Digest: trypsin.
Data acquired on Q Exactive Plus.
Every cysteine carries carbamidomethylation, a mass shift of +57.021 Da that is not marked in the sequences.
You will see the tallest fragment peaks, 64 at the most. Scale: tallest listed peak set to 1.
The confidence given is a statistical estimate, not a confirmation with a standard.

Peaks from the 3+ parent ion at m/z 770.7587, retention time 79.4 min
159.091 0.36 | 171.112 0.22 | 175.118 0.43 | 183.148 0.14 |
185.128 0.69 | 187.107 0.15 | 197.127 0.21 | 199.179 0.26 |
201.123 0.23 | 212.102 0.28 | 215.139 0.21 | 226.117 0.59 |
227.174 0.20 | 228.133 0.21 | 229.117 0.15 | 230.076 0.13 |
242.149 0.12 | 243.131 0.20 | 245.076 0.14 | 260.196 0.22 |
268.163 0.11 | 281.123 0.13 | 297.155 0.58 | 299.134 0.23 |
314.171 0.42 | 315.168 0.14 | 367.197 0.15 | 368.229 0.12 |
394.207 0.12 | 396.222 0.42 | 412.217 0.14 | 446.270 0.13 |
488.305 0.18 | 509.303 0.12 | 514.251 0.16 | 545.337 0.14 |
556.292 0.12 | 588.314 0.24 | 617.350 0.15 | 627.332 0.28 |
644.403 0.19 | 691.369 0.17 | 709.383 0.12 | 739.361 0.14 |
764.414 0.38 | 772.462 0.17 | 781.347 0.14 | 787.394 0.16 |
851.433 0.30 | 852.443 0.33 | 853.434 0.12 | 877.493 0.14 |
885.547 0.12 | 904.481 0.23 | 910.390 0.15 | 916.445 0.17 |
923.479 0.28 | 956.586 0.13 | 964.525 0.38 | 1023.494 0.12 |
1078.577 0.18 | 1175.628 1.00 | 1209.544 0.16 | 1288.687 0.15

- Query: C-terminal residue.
  K (lysine).

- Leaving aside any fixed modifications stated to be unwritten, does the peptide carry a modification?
  No, nothing to report.

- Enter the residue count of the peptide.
  Peptide length = 21 residues.

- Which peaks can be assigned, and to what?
  y2 (260.20), y4 (488.31), y5 (617.35), y6 (764.41), y7 (877.49), y8 (964.53), y9 (1078.58), y10 (1175.63), y10^2+ (588.31), y19^3+ (709.38), b2 (185.13), b3 (314.17), b5 (556.29), b6 (627.33), b8 (852.44), b9 (923.48), int PNS-H2O (281.12), int APQ (297.16), int PNS (299.13), int PQAV (396.22), int LPNS (412.22), int PQAVL (509.30)

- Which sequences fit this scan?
  #1 AIEIEAPQAVLPNSIFEVEIK	confident, 99%